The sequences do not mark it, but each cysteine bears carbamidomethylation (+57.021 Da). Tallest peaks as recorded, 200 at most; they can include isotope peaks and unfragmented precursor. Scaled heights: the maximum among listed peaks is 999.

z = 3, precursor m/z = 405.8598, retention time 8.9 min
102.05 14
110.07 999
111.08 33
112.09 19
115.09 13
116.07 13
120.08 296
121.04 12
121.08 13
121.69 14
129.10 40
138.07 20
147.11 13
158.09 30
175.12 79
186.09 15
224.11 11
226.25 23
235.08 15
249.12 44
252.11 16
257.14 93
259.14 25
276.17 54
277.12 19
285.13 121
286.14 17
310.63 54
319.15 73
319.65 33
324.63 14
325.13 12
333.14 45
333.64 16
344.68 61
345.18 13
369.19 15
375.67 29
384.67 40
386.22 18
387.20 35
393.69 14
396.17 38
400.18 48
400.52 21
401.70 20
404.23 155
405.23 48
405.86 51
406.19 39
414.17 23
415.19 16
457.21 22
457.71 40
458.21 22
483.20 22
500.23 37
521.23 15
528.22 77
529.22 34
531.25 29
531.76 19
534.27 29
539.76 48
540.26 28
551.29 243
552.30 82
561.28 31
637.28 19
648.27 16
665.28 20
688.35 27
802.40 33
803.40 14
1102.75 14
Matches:
1) HFENHFQTR (almost certain)
Calculated monoisotopic mass: 1214.5581 Da
Matched intensity: 84%
Backbone bonds with an ion: 8 of 8
Precursor neutral mass: 1214.558 Da
Annotation: y1 at 175.12; y2 at 276.17; y3 at 404.23; y4 at 551.29; y5 at 688.35; y5++ at 344.68; y6 at 802.40; y6++ at 401.70; y8++ at 539.76; b2 at 285.13; b3 at 414.17; b4 at 528.22; b5 at 665.28; b5++ at 333.14; b8++ at 521.23; y1-NH3 at 158.09; y2-NH3 at 259.14; y3-H2O at 386.22; y3-NH3 at 387.20; y4-NH3 at 534.27; y7-H2O++ at 457.21; y7-NH3++ at 457.71; y8-NH3++ at 531.25; b3-H2O at 396.17; b5-NH3++ at 324.63; a2 at 257.14; a4 at 500.23; a5 at 637.28; p-NH3+++ at 400.18; p+++ at 405.86; int. NH-CO at 224.11; int. FE-CO at 249.12; int. NH at 252.11; int. FE at 277.12; imm. E at 102.05; imm. H at 110.07; imm. R-NH3 at 112.09; imm. F at 120.08; imm. H M+1 at 111.08; imm. F M+1 at 121.08; p-NH3+++ M+1 at 400.52; y3 M+1 at 405.23; p+++ M+1 at 406.19; b4 M+1 at 529.22; y8++ M+1 at 540.26; y4 M+1 at 552.30; y6 M+1 at 803.40

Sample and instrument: The proteins were cleaved with trypsin. Acquisition was done on Orbitrap Exploris 480.